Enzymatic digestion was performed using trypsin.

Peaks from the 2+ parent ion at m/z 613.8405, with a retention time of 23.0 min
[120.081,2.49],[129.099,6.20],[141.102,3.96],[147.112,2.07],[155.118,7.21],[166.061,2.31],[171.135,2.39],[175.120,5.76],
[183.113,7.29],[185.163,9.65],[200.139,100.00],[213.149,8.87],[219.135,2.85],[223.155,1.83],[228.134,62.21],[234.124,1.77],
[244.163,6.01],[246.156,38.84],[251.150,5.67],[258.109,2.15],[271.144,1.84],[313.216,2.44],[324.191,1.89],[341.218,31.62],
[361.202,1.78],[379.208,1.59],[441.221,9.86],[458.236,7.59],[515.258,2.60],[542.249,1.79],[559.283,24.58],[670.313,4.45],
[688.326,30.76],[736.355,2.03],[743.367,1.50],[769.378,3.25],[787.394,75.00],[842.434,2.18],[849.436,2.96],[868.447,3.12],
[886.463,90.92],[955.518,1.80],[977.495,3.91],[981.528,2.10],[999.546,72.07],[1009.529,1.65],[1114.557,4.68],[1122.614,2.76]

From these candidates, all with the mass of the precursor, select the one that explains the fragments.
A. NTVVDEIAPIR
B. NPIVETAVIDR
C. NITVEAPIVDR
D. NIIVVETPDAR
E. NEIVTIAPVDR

D, which is NIIVVETPDAR.

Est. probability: 0.99
Explained peaks: y1 175.120, a2 200.139, b2 228.134, y2 246.156, b3-NH3 324.191, b3 341.218, y4 458.236, y5 559.283, y6-H2O 670.313, y6 688.326, y7-H2O 769.378, y7 787.394, y8-H2O 868.447, y8 886.463, b9 981.528, y9 999.546
Further peaks fit a co-eluting peptide: LHQLEDMLTK, charge 2, m/z 614.32; its peaks: y1 147.112, b2 251.150, b3 379.208, y6 736.355, y7 849.436, y8 977.495, y9 1114.557